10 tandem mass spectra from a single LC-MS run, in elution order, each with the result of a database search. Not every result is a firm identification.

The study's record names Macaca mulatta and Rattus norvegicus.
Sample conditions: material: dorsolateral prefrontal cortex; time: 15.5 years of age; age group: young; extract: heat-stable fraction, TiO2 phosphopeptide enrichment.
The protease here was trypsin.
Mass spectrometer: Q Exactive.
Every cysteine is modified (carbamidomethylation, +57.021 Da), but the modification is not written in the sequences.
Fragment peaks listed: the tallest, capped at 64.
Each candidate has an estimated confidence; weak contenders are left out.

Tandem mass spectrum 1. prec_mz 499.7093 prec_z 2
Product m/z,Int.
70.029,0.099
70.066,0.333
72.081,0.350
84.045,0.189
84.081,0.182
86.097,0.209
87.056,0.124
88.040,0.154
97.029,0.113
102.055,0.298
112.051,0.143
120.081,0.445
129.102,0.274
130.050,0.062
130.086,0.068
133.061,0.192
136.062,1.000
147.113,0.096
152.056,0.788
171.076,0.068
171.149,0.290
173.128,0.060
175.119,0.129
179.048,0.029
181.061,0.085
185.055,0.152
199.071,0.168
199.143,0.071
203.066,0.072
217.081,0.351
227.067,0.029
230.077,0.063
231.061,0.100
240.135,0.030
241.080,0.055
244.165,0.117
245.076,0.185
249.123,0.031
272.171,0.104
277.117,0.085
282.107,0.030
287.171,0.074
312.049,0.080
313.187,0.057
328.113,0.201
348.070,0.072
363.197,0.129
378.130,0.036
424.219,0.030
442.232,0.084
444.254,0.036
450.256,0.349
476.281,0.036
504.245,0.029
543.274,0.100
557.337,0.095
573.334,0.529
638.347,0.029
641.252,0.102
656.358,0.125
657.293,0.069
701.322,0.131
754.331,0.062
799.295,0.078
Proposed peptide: unidentified

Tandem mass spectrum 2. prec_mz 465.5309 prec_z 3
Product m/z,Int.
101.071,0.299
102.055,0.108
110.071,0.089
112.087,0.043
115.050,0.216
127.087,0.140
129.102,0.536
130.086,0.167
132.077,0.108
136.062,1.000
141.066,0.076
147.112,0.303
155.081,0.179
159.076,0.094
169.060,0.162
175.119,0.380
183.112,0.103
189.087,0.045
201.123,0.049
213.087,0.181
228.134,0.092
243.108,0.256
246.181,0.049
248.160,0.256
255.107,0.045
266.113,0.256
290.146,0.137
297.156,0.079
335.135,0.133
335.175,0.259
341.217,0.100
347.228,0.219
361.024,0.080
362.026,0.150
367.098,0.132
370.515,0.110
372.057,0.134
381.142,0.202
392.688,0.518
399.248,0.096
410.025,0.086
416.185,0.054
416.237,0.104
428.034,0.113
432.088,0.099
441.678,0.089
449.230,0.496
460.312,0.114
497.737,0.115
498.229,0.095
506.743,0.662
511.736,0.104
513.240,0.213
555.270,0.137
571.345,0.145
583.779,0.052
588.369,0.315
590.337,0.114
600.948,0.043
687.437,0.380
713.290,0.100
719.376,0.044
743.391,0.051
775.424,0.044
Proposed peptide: no confident match

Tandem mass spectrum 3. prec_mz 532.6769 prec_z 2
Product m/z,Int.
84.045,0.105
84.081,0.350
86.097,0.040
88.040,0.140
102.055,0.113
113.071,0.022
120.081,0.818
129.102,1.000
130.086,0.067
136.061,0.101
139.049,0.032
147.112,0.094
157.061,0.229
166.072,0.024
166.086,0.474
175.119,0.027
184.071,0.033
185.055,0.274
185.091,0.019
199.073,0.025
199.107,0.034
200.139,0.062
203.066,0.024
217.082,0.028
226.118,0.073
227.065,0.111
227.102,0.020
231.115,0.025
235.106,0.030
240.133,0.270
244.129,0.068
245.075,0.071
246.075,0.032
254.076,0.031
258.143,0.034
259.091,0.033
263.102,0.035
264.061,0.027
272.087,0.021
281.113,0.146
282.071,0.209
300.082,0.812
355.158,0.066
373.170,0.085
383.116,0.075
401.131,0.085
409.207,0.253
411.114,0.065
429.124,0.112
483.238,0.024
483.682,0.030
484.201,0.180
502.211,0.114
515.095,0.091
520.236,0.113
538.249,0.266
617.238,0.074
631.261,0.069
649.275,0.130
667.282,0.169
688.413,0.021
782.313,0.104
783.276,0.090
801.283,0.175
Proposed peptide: DES[+79.9663]DEDFK (confidence 0.60); or other (confidence 0.40)
Peak identities:
y1-H2O	129.102
immonium F	120.081
immonium K-NH3	84.081
y4	538.249
y3	409.207
a1	88.040
immonium E	102.055
y4-H2O	520.236
b4-H3PO4	429.124
b2-H2O	227.065
immonium E-H2O	84.045
y1	147.112
b2	245.075
y1-NH3	130.086
p-H3PO4++	483.682
a2	217.082

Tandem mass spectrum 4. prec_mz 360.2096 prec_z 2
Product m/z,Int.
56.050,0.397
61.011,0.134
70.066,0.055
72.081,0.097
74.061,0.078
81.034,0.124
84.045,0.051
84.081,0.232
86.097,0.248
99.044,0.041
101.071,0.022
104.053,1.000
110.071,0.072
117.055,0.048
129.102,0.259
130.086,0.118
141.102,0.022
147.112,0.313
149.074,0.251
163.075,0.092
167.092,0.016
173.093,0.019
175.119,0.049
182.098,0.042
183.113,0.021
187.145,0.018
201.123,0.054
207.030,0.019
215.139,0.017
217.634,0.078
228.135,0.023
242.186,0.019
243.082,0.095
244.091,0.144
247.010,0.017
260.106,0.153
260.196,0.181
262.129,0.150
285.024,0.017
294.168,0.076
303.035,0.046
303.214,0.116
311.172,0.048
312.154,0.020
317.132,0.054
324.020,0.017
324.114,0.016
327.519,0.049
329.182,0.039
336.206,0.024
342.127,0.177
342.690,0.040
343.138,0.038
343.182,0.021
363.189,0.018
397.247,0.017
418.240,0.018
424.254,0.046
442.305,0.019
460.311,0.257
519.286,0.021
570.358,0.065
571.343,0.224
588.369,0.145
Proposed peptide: none found

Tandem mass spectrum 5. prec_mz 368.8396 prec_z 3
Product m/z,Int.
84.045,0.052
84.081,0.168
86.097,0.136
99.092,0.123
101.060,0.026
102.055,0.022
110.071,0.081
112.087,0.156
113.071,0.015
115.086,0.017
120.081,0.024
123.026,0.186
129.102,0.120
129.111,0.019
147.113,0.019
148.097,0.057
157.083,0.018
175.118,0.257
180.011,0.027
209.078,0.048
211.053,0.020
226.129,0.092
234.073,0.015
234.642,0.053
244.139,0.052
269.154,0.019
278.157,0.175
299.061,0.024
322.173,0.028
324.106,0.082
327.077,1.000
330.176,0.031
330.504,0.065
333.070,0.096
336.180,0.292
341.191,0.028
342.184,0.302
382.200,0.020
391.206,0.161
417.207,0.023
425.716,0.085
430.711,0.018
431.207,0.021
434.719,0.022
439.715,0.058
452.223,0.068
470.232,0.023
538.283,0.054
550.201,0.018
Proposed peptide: RS[+79.9663]PESHRR (confidence 0.85); or other (confidence 0.15)
Theoretical neutral mass: 1103.4986 Da; Intensity explained: 38%; Bonds covered: 4 of 7; Taxon: Macaca mulatta
Peak identities:
p-H3PO4+++	336.180
y1	175.118
y4++	278.157
y6++	391.206
immonium R-NH3	112.087
b2-H3PO4	226.129
y7-H3PO4++	425.716
b2	324.106
immonium H	110.071
b4-H3PO4	452.223
y4-NH3	538.283
y3++	234.642
immonium E-H2O	84.045
immonium E	102.055
y6-H2O++	382.200
a1	129.111
y4-H2O++	269.154
b4	550.201

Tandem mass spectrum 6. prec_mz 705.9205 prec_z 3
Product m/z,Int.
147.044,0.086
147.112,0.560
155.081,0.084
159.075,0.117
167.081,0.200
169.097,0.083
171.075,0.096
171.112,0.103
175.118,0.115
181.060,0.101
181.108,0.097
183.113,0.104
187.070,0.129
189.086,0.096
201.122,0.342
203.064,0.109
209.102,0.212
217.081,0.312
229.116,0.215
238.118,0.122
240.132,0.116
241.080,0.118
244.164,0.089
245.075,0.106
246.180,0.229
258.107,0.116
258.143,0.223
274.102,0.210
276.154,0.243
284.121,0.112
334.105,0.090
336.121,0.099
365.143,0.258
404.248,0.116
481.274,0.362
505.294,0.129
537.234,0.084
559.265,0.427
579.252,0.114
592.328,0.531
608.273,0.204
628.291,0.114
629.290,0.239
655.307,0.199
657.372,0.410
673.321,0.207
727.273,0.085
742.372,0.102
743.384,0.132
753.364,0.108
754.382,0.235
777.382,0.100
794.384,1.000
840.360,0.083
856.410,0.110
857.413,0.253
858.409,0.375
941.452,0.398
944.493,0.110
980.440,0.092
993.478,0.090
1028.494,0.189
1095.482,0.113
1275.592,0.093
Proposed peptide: unidentified

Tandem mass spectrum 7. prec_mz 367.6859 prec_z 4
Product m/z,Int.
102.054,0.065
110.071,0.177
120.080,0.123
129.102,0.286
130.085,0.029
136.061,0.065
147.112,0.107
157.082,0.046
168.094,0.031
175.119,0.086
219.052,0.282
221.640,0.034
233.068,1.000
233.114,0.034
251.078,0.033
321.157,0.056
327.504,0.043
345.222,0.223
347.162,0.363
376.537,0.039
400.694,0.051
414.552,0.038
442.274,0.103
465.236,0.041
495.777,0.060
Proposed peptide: KGGHERPPS[+79.9663]PGLR (confidence 0.75); or other (confidence 0.25)
Peak identities:
y3	345.222
immonium H	110.071
y4	442.274
y1	175.119
immonium E	102.054
y9-H3PO4++	495.777
y4++	221.640

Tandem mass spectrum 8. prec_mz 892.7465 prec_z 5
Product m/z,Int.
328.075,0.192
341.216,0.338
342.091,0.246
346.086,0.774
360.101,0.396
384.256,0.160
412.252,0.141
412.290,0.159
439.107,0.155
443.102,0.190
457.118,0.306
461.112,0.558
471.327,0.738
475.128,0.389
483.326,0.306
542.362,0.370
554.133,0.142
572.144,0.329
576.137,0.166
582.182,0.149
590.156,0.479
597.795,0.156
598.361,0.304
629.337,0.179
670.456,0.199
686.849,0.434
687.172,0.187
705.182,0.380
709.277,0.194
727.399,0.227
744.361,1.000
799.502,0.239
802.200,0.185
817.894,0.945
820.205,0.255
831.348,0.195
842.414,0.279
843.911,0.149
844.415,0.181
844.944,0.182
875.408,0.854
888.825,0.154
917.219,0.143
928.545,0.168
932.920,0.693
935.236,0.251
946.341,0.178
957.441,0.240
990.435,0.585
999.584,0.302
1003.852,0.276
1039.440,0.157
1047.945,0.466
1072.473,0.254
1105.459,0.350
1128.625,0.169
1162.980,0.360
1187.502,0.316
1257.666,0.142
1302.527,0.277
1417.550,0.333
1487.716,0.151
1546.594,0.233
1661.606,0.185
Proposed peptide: none found

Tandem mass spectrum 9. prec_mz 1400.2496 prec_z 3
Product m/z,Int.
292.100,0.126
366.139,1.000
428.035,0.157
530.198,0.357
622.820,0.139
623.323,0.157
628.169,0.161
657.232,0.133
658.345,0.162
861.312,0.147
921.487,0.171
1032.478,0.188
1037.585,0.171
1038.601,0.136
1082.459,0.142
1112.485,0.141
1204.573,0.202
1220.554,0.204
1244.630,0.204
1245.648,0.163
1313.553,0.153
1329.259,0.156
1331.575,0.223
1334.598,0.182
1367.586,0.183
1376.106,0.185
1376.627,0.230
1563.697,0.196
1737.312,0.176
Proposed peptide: none found

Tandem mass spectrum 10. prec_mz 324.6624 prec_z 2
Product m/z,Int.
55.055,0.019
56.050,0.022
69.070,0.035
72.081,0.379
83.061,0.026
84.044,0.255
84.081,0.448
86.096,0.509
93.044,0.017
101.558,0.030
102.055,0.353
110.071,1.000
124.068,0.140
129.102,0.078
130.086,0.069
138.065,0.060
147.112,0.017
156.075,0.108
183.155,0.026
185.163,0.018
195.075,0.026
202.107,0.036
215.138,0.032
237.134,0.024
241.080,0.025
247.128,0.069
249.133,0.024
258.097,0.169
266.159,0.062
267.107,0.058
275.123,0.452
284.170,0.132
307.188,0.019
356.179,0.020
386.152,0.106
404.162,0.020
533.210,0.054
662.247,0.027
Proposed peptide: not identified